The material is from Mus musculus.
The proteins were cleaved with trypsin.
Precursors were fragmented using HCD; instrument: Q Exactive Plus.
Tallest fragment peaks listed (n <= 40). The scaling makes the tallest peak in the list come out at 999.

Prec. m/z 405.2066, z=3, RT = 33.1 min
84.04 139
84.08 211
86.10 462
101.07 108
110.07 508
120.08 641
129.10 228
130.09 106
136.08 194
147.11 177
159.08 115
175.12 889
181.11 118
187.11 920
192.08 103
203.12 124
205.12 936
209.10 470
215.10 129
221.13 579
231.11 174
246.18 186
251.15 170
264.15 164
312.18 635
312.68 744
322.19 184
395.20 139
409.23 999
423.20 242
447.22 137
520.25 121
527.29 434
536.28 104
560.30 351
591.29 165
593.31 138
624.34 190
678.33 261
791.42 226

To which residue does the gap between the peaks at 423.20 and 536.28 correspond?
The two peaks differ by 113.08; this matches leucine or isoleucine (L/I), residue mass 113.08.

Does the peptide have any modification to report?
No modification to report.

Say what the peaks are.
175.12 -> y_1 +R, 312.18 -> y_2 +H, 409.23 -> y_3 +P, 205.12 -> y_3^2, 678.33 -> y_6 +GPD, 791.42 -> y_7 +L, 215.10 -> b_2 +DV, 423.20 -> b_4 +AH, 536.28 -> b_5 +L, 593.31 -> b_6 +G, 520.25 -> b_10^2, 187.11 -> a_2, 395.20 -> a_4, 181.11 -> int. AH-CO, 209.10 -> int. AH, 251.15 -> int. HL, 322.19 -> int. AHL, 86.10 -> imm(L/I), 110.07 -> imm(H)

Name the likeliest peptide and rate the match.
DVAHLGPDPHR
Certainty: very high
Close rivals: none close

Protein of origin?
Dihydropyrimidinase-related protein 2 (Dpysl2, A0AAQ4VMY7), residues 70 to 80.

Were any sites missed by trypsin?
The peptide contains none.

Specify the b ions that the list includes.
b2, b4, b5, b6 and b10.